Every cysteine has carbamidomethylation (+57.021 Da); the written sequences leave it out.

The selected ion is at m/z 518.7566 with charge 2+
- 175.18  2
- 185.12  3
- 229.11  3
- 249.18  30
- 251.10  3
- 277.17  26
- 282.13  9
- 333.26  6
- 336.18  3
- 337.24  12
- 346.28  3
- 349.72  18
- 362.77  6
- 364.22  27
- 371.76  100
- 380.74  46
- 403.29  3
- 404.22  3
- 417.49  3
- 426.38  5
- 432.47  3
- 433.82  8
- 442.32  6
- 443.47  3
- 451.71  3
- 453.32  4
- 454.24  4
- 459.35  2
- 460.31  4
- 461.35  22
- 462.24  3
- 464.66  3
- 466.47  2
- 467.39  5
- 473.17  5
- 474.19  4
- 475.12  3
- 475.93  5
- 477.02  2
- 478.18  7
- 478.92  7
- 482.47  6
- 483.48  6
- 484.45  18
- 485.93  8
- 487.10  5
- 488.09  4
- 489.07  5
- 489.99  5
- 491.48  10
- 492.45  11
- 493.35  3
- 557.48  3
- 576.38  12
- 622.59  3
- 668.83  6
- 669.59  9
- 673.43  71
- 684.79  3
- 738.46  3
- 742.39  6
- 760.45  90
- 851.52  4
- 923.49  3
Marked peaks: y1 at 175.18, a2 at 249.18, b2 at 277.17, y3 at 333.26, y7++ at 337.24, b3-H2O at 346.28, b3 at 364.22, y8-H2O++ at 371.76, y8++ at 380.74, b4 or y5 at 461.35, y6 or b5 at 576.38, y7 at 673.43, y8-H2O at 742.39, y8 at 760.45, y9 at 923.49
Putative IDs:
#1 LYSPDGATGR [0.99]
Mods: none; Calculated monoisotopic mass: 1035.4985 Da; Precursor neutral mass: 1035.499 Da

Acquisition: Enzymatic digestion was performed using trypsin. MS2 resolution: low (0.5 m/z tolerance).